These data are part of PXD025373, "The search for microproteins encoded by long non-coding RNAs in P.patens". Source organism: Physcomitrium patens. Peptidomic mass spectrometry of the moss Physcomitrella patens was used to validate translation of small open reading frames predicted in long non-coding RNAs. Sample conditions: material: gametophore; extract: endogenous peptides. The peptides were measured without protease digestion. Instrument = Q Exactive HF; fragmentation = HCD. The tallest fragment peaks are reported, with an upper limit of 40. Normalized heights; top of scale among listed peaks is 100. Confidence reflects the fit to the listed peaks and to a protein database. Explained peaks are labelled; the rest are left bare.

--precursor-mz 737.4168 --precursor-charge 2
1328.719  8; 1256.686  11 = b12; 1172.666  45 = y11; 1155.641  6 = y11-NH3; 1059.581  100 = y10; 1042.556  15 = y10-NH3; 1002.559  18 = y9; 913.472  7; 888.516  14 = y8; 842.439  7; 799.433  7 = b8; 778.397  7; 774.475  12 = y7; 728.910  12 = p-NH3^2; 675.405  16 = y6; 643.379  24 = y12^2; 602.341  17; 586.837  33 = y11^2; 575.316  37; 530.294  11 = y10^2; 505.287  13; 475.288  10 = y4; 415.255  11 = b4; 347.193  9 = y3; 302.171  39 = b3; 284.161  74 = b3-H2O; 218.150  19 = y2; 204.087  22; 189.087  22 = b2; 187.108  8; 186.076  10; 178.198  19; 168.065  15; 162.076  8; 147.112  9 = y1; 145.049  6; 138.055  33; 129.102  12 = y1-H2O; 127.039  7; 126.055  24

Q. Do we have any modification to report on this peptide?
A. Modifications to report: none.

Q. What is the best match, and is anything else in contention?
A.
1. STILGNNVVTKEAK 99%

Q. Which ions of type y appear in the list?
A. y1, y2, y3, y4, y6, y7, y8, y9, y10, y11 and y12.

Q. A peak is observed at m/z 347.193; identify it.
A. It is y3 at m/z 347.193: the last 3 residues (EAK), charge 1+.